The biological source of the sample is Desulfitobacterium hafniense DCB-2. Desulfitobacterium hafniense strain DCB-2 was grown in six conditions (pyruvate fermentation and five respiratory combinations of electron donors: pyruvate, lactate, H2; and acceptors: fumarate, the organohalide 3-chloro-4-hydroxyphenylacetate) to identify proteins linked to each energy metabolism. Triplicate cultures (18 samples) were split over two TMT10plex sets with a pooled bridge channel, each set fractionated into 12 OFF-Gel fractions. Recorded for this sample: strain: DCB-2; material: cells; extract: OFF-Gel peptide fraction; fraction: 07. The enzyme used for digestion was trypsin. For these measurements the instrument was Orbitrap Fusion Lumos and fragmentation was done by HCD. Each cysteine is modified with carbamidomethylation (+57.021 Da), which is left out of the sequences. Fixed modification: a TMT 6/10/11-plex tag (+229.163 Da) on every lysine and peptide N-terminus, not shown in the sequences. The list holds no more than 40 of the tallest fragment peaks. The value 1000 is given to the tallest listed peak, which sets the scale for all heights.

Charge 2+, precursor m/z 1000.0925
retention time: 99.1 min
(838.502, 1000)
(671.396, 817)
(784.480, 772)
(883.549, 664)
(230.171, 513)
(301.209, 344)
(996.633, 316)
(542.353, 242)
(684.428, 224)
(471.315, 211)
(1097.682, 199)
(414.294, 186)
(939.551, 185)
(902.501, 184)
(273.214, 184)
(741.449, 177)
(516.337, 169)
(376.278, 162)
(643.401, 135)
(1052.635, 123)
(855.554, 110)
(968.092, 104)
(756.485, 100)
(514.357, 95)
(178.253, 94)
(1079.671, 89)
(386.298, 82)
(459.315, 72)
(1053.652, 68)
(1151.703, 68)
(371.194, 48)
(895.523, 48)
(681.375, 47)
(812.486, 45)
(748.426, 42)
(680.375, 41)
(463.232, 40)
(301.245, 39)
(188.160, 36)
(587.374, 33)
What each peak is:
- 376.28: y1
- 748.43: y5
- 902.50: y7
- 301.21: b1
- 414.29: b2
- 471.32: b3
- 542.35: b4
- 671.40: b5
- 784.48: b6
- 883.55: b7
- 996.63: b8
- 1097.68: b9
- 459.32: y2-CH4SO
- 516.34: y3-CH4SO
- 587.37: y4-CH4SO
- 684.43: y5-CH4SO
- 741.45: y6-CH4SO
- 838.50: y7-CH4SO
- 939.55: y8-CH4SO
- 1052.64: y9-CH4SO
- 1151.70: y10-CH4SO
- 1079.67: b9-H2O
- 273.21: a1
- 386.30: a2
- 514.36: a4
- 643.40: a5
- 756.49: a6
- 855.55: a7
- 968.09: prec-CH4SO^2
- 371.19: LGAE internal
- 230.17: whole tag
Hits: {"ALGAELVLTPGPAGM[Oxidation]K": "99%"}
Calculated mass: 1998.1589 Da; Source protein: cysteine synthase (Dhaf_1149, B8G0Z3); Residues: 111-126; Species: Desulfitobacterium hafniense; Neutral mass: 1998.170 Da; Residues whose order the peaks leave open: P10-G11, P12-M15